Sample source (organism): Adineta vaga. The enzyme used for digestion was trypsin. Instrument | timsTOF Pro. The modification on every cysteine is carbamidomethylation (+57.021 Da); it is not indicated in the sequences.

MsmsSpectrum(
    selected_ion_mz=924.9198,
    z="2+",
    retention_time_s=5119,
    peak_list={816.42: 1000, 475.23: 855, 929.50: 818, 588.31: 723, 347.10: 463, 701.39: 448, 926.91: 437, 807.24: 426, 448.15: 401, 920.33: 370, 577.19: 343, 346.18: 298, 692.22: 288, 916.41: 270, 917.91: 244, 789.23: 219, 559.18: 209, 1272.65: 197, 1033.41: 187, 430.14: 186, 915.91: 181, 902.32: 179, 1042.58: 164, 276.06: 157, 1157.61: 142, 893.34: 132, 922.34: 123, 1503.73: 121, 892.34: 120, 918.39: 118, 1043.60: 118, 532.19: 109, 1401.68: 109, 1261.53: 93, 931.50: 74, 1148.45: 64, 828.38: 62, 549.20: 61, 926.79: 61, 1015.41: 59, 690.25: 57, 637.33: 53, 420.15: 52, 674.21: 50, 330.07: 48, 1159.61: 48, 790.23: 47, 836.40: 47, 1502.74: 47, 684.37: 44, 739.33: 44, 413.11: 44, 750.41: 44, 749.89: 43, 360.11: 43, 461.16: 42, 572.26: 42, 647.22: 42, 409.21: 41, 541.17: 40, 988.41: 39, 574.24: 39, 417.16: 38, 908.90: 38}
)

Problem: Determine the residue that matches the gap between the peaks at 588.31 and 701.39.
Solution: The two peaks differ by 113.08; this matches leucine or isoleucine (L/I), residue mass 113.08.

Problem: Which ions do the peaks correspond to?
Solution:
* 346.18 = y3+
* 475.23 = y4+
* 588.31 = y5+
* 701.39 = y6+
* 816.42 = y7+
* 929.50 = y8+
* 1042.58 = y9+
* 1157.61 = y10+
* 1272.65 = y11+
* 1401.68 = y12+
* 1502.74 = y13+
* 276.06 = b2+
* 347.10 = b3+
* 448.15 = b4+
* 577.19 = b5+
* 692.22 = b6+
* 807.24 = b7+
* 920.33 = b8+
* 1033.41 = b9+
* 1148.45 = b10+
* 1261.53 = b11+
* 684.37 = y6-NH3+
* 430.14 = b4-H2O+
* 559.18 = b5-H2O+
* 674.21 = b6-H2O+
* 789.23 = b7-H2O+
* 902.32 = b8-H2O+
* 1015.41 = b9-H2O+
* 420.15 = a4+
* 549.20 = a5+
* 892.34 = a8+
* 915.91 = parent-H2O++
* 916.41 = parent-NH3++
* 360.11 = int(EDD)
* 417.16 = int(DATE)
* 893.34 = a8+ isotope

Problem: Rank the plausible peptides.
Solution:
- CDATEDDIIDLIEGNR (confidence 99%)

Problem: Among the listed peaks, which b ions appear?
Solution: b2, b3, b4, b5, b6, b7, b8, b9, b10 and b11.

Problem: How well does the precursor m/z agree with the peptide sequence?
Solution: Calculated m/z: 924.9176; error: +2.3 ppm.

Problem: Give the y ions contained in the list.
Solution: y3, y4, y5, y6, y7, y8, y9, y10, y11, y12 and y13.

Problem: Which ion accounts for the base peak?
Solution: That's y7+ at m/z 816.42, in other words the last 7 residues (DLIEGNR), charge 1+.